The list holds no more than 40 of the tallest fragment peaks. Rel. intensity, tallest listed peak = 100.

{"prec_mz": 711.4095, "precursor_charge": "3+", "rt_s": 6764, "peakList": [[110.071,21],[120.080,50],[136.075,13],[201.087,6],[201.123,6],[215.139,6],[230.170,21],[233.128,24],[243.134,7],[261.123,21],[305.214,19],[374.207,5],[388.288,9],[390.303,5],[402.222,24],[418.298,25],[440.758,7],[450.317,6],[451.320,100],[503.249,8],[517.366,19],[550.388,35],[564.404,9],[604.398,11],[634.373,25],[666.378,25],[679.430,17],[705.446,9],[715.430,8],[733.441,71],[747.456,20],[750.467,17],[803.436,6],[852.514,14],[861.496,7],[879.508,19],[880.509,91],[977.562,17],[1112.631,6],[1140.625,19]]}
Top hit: [TMTpro]-LVSEFPYIEAEVK[TMTpro] - high, 99%
Mods: a TMTpro tag on the N-terminus and a TMTpro tag on K13; Molecular formula: C88[13C]14H160N16[15N]4O28; Calculated monoisotopic mass: 2131.2062 Da; Bond coverage: 12 of 12; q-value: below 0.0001; Source protein: Glycerol-3-phosphate dehydrogenase, mitochondrial (Gpd2, Q64521)
Fragment ions:
451.320 y1
550.388 y2
679.430 y3
750.467 y4
879.508 y5
418.298 b1
517.366 b2
604.398 b3
733.441 b4
880.509 b5
977.562 b6
1140.625 b7
861.496 y5-H2O
715.430 b4-H2O
390.303 a1
705.446 a4
852.514 a5
1112.631 a7
201.087 int(EA)
215.139 int(IE-CO)
233.128 int(PY-CO)
243.134 int(IE)
261.123 int(PY)
374.207 int(PYI)
503.249 int(PYIE)
120.080 immonium F
136.075 immonium Y
305.214 intact tag

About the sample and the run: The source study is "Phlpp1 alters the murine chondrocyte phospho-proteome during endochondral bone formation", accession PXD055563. The analysed material came from Mus musculus. The sample: material: chondrocytes; extract: total protein (unenriched); fraction: 06. Proteolysis: trypsin. Data were collected on Orbitrap Fusion Lumos.